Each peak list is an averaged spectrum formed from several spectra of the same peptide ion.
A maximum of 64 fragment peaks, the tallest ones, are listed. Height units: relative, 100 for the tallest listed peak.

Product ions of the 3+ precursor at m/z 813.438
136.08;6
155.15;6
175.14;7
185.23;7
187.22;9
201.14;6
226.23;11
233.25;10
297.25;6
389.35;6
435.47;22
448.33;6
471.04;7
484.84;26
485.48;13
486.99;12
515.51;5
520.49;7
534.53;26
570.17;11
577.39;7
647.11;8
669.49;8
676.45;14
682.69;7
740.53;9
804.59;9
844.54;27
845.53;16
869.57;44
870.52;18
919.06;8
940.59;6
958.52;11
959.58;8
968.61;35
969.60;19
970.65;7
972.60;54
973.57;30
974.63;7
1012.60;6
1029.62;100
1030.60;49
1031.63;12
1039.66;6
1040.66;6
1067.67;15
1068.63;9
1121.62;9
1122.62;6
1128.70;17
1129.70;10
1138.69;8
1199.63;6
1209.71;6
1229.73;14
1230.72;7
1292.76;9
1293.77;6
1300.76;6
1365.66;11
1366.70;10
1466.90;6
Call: LREAGAAAEVVAATVGPAQSAETLR (99%)
Modified residues: none
Explained intensity: 71%
Annotation: 1029.62 [y10] | 972.60 [y9] | 1030.60 [y10+i] | 869.57 [b9] | 968.61 [b10] | 973.57 [y9+i] | 534.53 [b11^2] | 484.84 [b10^2] | 435.47 [b9^2] | 969.60 [b10+i] | 870.52 [b9+i] | 1128.70 [y11] | 1067.67 [b11] | 676.45 [y6] | 1229.73 [y12] | 486.99 [y9^2] | 570.17 [b12^2] | 1129.70 [y11+i] | 1292.76 [b14-H2O] | 1068.63 [b11+i] | 740.53 [b8] | 804.59 [y7] | 669.49 [b7] | 1138.69 [b12] | 647.11 [b14-H2O^2] | 1230.72 [y12+i] | 175.14 [y1] | 389.35 [y3] | 1012.60 [y10-NH3] | 1300.76 [y13] | 1039.66 [a11] | 1466.90 [b16] | 940.59 [a10] | 1209.71 [b13] | 515.51 [y10^2]

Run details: Sample organism: Zea mays. The peptide ions were fragmented by HCD. Fragments were measured at unit resolution, so match them within 0.5 m/z.